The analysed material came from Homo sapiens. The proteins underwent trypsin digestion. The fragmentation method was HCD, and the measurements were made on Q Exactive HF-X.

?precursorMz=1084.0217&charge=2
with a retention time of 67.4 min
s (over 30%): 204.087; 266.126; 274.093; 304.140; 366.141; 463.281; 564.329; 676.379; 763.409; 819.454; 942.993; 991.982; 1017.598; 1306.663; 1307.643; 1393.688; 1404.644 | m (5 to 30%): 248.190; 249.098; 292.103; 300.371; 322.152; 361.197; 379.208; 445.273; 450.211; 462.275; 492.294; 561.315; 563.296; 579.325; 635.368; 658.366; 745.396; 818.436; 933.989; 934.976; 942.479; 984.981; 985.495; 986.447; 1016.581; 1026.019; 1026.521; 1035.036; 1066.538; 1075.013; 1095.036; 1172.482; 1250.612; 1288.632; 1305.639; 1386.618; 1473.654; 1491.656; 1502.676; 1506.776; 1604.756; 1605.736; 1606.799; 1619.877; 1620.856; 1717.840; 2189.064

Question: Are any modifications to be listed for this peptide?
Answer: Yes, it bears phosphorylation on S12 and a SILAC label on K20.

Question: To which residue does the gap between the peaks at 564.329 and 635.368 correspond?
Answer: Observed 71.039, residue mass 71.037, matched to alanine (A).

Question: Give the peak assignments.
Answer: 266.126 internal-HQ, 304.140 b3-H2O, 322.152 b3, 379.208 internal-HQL, 445.273 y4-H2O, 450.211 b4, 463.281 y4, 492.294 internal-HQLL, 563.296 b5, 564.329 y5, 635.368 y6, 658.366 b6-H2O, 676.379 b6, 745.396 b7-H2O, 763.409 b7, 819.454 y8, 942.993 y18-H3PO4²⁺, 986.447 y9, 991.982 y18²⁺, 1035.036 precursor-H3PO4²⁺, 1075.013 precursor-H2O²⁺, 1250.612 b12-H3PO4, 1306.663 y13-H3PO4, 1386.618 y13-H2O, 1393.688 y14-H3PO4, 1404.644 y13, 1473.654 y14-H2O, 1491.656 y14, 1506.776 y15-H3PO4, 1604.756 y15, 1606.799 b16-H3PO4, 1619.877 y16-H3PO4, 1717.840 y16

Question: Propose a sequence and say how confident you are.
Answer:
  SPHQLLSPSSFS[Phospho]PSATPSQK[Label:2H(4)] (highly likely)
  SPHQLLSPSS[Phospho]FSPSATPSQK[Label:2H(4)] (less likely)